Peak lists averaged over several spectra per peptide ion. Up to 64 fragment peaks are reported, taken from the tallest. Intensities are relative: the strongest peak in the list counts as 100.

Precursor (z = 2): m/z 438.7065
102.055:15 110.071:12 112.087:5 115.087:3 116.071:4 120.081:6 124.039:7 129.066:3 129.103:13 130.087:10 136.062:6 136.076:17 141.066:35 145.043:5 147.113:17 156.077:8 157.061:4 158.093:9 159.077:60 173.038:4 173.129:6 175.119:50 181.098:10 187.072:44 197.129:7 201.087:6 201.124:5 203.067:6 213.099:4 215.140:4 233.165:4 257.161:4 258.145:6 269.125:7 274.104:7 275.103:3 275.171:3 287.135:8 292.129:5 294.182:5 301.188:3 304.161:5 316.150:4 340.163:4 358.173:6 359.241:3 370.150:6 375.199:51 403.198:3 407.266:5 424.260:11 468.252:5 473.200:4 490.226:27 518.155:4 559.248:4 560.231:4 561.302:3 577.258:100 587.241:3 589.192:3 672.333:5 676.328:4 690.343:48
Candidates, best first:
1. GELSDAER, confident, 99%
Modifications: none; Formula: C34H57N11O16; Calculated monoisotopic mass: 875.3985 Da; Matched intensity: 64%; Bonds covered: 6 of 7; Order not fixed by the main ion series: G1-E2
Peak annotations:
102.055 15 immonium E
110.071 12 n/a
112.087 5 immonium R-NH3
115.087 3 n/a
116.071 4 n/a
120.081 6 n/a
124.039 7 n/a
129.066 3 n/a
129.103 13 n/a
130.087 10 n/a
136.062 6 n/a
136.076 17 n/a
141.066 35 n/a
145.043 5 n/a
147.113 17 n/a
156.077 8 n/a
157.061 4 n/a
158.093 9 y1-NH3
159.077 60 a2
173.038 4 n/a
173.129 6 int LS-CO
175.119 50 y1
181.098 10 n/a
187.072 44 b2
197.129 7 n/a
201.087 6 int AE
201.124 5 int LS
203.067 6 int SD
213.099 4 n/a
215.140 4 n/a
233.165 4 n/a
257.161 4 n/a
258.145 6 n/a
269.125 7 n/a
274.104 7 int SDA
275.103 3 int SDA isotope
275.171 3 n/a
287.135 8 y2-NH3
292.129 5 n/a
294.182 5 n/a
301.188 3 n/a
304.161 5 y2
316.150 4 int LSD
340.163 4 n/a
358.173 6 y3-NH3
359.241 3 n/a
370.150 6 n/a
375.199 51 y3
403.198 3 n/a
407.266 5 n/a
424.260 11 n/a
468.252 5 n/a
473.200 4 y4-NH3
490.226 27 y4
518.155 4 n/a
559.248 4 y5-H2O
560.231 4 y5-NH3
561.302 3 n/a
577.258 100 y5
587.241 3 n/a
589.192 3 n/a
672.333 5 y6-H2O
676.328 4 n/a
690.343 48 y6

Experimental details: The sample was obtained from Escherichia coli. The fragments were produced by HCD.